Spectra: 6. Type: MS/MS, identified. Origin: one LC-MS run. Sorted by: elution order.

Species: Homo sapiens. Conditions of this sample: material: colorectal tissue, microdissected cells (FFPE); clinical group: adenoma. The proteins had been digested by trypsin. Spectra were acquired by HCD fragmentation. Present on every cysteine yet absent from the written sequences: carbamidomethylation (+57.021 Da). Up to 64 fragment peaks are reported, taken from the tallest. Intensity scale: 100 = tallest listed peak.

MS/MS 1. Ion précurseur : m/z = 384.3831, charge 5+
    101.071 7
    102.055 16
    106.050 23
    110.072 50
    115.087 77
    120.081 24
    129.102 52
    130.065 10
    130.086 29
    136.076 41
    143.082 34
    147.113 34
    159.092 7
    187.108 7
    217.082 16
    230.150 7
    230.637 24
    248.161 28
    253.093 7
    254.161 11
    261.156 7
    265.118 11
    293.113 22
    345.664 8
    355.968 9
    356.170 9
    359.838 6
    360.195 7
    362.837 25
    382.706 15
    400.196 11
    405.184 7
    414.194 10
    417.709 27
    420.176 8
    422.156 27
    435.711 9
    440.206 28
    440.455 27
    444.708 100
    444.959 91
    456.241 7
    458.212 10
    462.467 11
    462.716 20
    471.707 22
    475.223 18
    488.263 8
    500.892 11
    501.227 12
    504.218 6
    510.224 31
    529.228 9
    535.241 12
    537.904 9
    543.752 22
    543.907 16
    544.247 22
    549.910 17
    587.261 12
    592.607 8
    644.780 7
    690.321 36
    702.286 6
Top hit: AAPRAYSDHDDRWETK
Match confidence: very high
Mods: none
Precursor neutral mass: 1916.879 Da
Annotated peaks: 102.055 (E immonium), 110.072 (H immonium), 115.087 (a2), 129.102 (y1-18), 130.086 (y1-17), 136.076 (Y immonium), 143.082 (b2), 147.113 (y1), 159.092 (W immonium), 230.150 (y2-18), 248.161 (y2), 355.968 (y14^5), 356.170 (y14^5 13C), 360.195 (y5^2), 362.837 (y8^3), 417.709 (y6^2), 458.212 (int(DRW)), 475.223 (y7^2), 488.263 (int(PRAY)), 535.241 (y8-17^2), 543.752 (y8^2), 587.261 (int(DRWE)), 592.607 (y14^3), 644.780 (y10^2), 690.321 (int(PRAYSD))

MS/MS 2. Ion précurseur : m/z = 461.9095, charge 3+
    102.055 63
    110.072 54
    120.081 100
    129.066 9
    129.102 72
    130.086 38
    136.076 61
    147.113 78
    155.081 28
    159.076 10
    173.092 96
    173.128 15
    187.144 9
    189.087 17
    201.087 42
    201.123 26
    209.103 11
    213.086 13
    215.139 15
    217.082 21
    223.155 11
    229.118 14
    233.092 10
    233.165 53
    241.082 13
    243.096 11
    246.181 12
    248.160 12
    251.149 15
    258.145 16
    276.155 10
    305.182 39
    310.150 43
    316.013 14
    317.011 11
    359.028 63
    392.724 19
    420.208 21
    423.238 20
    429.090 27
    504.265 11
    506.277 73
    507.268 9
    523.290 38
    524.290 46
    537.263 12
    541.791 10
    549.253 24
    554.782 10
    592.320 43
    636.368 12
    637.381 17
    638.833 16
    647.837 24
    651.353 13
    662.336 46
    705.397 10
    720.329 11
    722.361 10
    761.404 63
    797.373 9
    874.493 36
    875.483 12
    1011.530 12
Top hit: AQ(+0.98)TAHIVLEDGTK
Match confidence: very high
Mods: deamidation on Q2
Precursor neutral mass: 1382.707 Da
Annotated peaks: 102.055 (E immonium), 110.072 (H immonium), 129.102 (y1-18), 130.086 (y1-17), 147.113 (y1), 173.092 (a2), 201.087 (b2), 248.160 (y2), 305.182 (y3), 310.150 (int(TAH)), 420.208 (y4), 423.238 (int(TAHI)), 506.277 (y9^2), 541.791 (y10^2), 549.253 (y5), 592.320 (y11^2), 647.837 (y12-18^2), 662.336 (y6), 761.404 (y7), 874.493 (y8)

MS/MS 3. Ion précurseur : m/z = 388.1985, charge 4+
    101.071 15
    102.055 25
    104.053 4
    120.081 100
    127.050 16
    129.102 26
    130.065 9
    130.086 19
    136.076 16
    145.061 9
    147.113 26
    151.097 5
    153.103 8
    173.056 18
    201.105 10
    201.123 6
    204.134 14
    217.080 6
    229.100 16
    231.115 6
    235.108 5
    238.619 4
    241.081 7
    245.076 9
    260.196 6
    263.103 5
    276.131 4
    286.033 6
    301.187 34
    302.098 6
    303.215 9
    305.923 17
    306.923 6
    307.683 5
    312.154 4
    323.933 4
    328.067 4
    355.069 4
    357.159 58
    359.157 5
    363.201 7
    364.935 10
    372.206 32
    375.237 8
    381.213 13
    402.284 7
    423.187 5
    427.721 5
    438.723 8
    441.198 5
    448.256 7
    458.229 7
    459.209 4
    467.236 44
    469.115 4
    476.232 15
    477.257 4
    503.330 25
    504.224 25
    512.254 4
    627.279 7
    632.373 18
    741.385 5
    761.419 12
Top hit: PMQFLGDEETVRK
Match confidence: very high
Mods: none
Precursor neutral mass: 1548.765 Da
Annotated peaks: 101.071 (Q immonium), 102.055 (E immonium), 104.053 (M immonium), 120.081 (F immonium), 129.102 (y1-18), 130.086 (y1-17), 145.061 (int(GD-28)), 147.113 (y1), 173.056 (int(GD)), 201.105 (a2), 201.123 (int(TV)), 217.080 (int(DE-28)), 229.100 (b2), 245.076 (int(DE)), 302.098 (int(GDE)), 303.215 (y2), 307.683 (y5-18^2), 357.159 (b3), 372.206 (y6-18^2), 381.213 (y6^2), 402.284 (y3), 438.723 (y7^2), 458.229 (y8-18^2), 459.209 (int(EETV)), 467.236 (y8^2), 476.232 (a4), 503.330 (y4), 504.224 (b4), 632.373 (y5), 761.419 (y6)

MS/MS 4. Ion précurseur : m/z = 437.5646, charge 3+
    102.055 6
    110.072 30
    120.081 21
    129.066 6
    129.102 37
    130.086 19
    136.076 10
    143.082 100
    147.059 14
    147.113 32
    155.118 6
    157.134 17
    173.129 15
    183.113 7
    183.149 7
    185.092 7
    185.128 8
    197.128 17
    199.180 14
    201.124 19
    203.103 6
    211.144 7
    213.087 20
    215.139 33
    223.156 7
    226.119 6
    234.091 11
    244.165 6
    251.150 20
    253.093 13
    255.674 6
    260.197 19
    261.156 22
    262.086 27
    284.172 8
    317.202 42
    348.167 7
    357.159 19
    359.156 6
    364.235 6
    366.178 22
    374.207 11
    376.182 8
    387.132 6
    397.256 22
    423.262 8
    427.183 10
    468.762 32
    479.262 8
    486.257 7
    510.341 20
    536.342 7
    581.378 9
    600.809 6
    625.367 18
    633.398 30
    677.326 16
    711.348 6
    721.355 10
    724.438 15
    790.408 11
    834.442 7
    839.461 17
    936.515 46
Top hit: (+43.01)-ISMPDVDLHLK
Match confidence: very high
Mods: carbamylation on the N-terminus
Precursor neutral mass: 1309.672 Da
Annotated peaks: 110.072 (H immonium), 129.102 (a1), 130.086 (y1-17), 147.113 (y1), 226.119 (b2-18), 255.674 (y4^2), 260.197 (y2), 357.159 (b3-18), 364.235 (int(LHL)), 366.178 (int(DLH)), 397.256 (y3), 427.183 (int(PDVD)), 468.762 (y8^2), 510.341 (y4), 625.367 (y5), 677.326 (int(PDVDLH)), 724.438 (y6), 839.461 (y7), 936.515 (y8)
Looks chimeric with: ILDHLTMIDNK [z=3] - 261.156 (y2), 376.182 (y3), 479.262 (b4), 721.355 (y6), 834.442 (y7)

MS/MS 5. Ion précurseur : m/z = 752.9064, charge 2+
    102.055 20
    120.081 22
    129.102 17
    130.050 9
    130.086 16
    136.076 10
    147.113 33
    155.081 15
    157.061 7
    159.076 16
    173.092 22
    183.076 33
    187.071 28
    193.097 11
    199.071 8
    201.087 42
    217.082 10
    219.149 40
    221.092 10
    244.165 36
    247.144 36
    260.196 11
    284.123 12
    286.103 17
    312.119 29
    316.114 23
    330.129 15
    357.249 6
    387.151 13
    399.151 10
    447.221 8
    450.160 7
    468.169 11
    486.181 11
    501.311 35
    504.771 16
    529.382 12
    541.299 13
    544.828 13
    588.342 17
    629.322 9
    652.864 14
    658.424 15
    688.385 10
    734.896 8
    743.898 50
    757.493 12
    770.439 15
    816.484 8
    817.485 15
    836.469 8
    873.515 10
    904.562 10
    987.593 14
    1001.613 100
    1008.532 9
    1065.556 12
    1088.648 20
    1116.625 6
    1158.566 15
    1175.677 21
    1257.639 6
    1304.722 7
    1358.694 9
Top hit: EAESSPFVERLLK
Match confidence: very high
Mods: none
Precursor neutral mass: 1503.798 Da
Annotated peaks: 102.055 (a1), 120.081 (F immonium), 129.102 (y1-18), 130.086 (y1-17), 147.113 (y1), 173.092 (a2), 183.076 (b2-18), 199.071 (int(ES-18)), 201.087 (b2), 217.082 (int(ES)), 219.149 (int(FV-28)), 247.144 (int(FV)), 260.196 (y2), 312.119 (b3-18), 330.129 (b3), 399.151 (b4-18), 486.181 (b5-18), 501.311 (y8^2), 529.382 (y4), 544.828 (y9^2), 588.342 (y10^2), 652.864 (y11^2), 658.424 (y5), 688.385 (y12^2), 743.898 (precursor-18^2), 757.493 (y6), 904.562 (y7), 1001.613 (y8), 1088.648 (y9), 1175.677 (y10), 1304.722 (y11), 1358.694 (b12)
Looks chimeric with: DAEAEGLSGTTLLPK [z=2] - 187.071 (b2), 244.165 (y2), 316.114 (b3), 357.249 (y3), 387.151 (b4), 816.484 (y8)

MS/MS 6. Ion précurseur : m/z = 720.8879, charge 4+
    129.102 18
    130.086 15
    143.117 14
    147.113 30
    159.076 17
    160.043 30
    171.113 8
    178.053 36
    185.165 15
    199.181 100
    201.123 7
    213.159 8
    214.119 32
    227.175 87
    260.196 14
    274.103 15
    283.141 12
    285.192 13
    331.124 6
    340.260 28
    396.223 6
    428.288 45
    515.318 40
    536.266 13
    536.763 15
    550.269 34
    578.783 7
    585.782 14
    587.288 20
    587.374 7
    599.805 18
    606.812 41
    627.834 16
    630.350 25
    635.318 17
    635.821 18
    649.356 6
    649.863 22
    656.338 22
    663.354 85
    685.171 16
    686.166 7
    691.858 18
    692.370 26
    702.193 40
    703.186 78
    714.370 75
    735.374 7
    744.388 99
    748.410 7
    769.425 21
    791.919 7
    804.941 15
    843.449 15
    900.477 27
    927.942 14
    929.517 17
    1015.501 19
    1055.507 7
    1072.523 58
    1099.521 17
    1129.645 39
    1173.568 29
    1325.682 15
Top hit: LIIVEGCQRQGAIVAVTGDGVNDSPALK
Match confidence: very high
Mods: only the fixed ones
Precursor neutral mass: 2879.522 Da
Annotated peaks: 129.102 (y1-18), 130.086 (y1-17), 143.117 (int(VA-28)), 147.113 (y1), 159.076 (int(TG)), 171.113 (int(VA)), 185.165 (int(IV-28)), 199.181 (a2), 201.123 (int(VT)), 213.159 (int(IV)), 214.119 (int(VN)), 227.175 (b2), 260.196 (y2), 274.103 (int(TGD)), 331.124 (int(TGDG)), 340.260 (b3), 428.288 (y4), 515.318 (y5), 536.763 (y11^2), 578.783 (y12-17^2), 587.288 (y12^2), 627.834 (b11^2), 630.350 (y6), 663.354 (b12^2), 744.388 (y7), 769.425 (b14^2), 804.941 (b15^2), 843.449 (y8), 900.477 (y9), 1015.501 (y10), 1055.507 (y11-17), 1072.523 (y11), 1173.568 (y12), 1325.682 (b12)